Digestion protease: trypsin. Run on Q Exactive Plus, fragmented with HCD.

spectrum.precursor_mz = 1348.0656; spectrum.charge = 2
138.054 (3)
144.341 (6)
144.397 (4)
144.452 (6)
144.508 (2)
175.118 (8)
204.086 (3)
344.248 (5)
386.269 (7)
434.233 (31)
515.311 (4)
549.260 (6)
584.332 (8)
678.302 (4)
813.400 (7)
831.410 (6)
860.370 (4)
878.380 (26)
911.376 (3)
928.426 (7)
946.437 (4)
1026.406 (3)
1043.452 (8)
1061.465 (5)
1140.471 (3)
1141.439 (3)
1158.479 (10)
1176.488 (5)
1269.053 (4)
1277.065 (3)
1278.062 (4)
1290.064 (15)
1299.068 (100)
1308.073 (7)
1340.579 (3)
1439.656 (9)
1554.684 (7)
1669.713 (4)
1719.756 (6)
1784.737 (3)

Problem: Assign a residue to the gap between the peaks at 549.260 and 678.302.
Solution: Subtraction gives 129.042, which matches the residue mass of glutamate (E) (129.043).

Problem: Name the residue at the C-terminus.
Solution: R, that is, arginine.

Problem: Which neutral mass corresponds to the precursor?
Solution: It is 2694.117 Da, since (m/z − 1.00728) × 2 gives that value.

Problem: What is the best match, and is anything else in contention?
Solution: [TMT6plex]-RES[Phospho]NDDDDVSLFDAEEDSATR (very strong)

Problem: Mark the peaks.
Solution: 175.118 y1, 434.233 y4, 549.260 y5, 678.302 y6, 878.380 y8, 1140.471 y10, 1340.579 y12, 1439.656 y13, 1554.684 y14, 1669.713 y15, 1784.737 y16, 386.269 b1, 515.311 b2, 911.376 b5, 1026.406 b6, 1141.439 b7, 860.370 y8-18, 584.332 b3-98, 813.400 b5-98, 928.426 b6-98, 1043.452 b7-98, 1158.479 b8-98, 1719.756 b13-98, 1299.068 prec-98(2+)

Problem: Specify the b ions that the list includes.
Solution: b1, b2, b5, b6 and b7.

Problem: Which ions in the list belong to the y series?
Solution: y1, y4, y5, y6, y8, y10, y12, y13, y14, y15 and y16.

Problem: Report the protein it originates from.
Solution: Golgi apparatus membrane protein TVP23 homolog (tvp23b, Q4VBU3), residues 3 to 23.